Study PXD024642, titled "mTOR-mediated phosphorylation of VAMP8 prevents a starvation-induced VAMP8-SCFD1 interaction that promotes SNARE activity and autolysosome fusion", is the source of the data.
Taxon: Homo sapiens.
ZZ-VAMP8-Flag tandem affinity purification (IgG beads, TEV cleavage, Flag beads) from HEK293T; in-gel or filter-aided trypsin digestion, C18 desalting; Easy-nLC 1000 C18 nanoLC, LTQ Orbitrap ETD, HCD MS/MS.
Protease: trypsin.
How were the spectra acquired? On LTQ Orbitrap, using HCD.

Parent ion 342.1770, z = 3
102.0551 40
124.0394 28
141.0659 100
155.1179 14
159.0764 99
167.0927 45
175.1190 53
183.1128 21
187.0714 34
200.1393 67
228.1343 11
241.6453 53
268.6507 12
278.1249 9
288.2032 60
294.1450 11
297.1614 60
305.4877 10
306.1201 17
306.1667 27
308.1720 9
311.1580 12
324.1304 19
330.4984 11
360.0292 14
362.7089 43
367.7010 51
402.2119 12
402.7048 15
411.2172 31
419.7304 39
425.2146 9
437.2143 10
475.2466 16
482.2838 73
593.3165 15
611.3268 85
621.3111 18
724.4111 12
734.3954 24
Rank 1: GENLEH[Carbamidomethyl]LR, leaning, 75%
Assigned peaks: 159.0764 [a2]; 611.3268 [y4]; 482.2838 [y3]; 200.1393 [internal NL-CO]; 288.2032 [y2]; 297.1614 [y4-H2O^2+]; 175.1190 [y1]; 241.6453 [y3^2+]; 362.7089 [y5^2+]; 102.0551 [imm. E]; 419.7304 [y6^2+]; 187.0714 [b2]; 411.2172 [y6-NH3^2+]; 306.1667 [y4^2+]; 324.1304 [internal EH[Carbamidomethyl]]; 306.1201 [internal EH[Carbamidomethyl]-H2O]; 475.2466 [y7-H2O^2+]; 593.3165 [y4-H2O]; 724.4111 [y5]; 228.1343 [internal NL]; 437.2143 [internal LEH[Carbamidomethyl]]; 308.1720 [internal H[Carbamidomethyl]L]